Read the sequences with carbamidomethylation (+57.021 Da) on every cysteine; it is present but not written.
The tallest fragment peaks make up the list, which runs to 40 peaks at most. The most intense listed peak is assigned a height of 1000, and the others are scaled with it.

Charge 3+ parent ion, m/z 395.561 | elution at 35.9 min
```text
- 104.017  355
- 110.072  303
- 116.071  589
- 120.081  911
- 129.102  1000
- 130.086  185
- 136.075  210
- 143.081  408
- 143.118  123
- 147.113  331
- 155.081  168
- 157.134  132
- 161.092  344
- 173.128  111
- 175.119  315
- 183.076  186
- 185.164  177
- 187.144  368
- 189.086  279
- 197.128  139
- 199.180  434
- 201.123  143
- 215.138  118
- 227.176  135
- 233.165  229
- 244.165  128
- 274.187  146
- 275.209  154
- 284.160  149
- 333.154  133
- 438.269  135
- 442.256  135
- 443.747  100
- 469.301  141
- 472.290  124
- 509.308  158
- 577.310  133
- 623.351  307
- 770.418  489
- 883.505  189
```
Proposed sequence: STILFNAYKK
How sure: confident, 99%
Not ruled out: -
Modified residues: none
Elemental formula: C56H89N13O15
Calculated monoisotopic mass: 1183.6601 Da
Explained intensity: 50%
Bond coverage: 8 of 9
Source protein: Intraflagellar transport protein 52 homolog (IFT52, Q9Y366)
Species: Homo sapiens
Marked peaks:
mz,ion
129.102,y1-H2O
120.081,immonium F
770.418,y6
161.092,a2
147.113,y1
623.351,y5
189.086,b2
136.075,immonium Y
883.505,y7
130.086,y1-NH3
509.308,y4
275.209,y2
284.160,b3-H2O
438.269,y3
442.256,y7++
333.154,FNA internal

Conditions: Sample organism: Homo sapiens. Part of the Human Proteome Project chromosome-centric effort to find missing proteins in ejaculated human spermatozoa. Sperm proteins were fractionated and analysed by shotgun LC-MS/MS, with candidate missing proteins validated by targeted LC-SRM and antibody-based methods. Recorded for this sample: material: ejaculated spermatozoa. Proteolysis: trypsin. The data were collected using HCD fragmentation.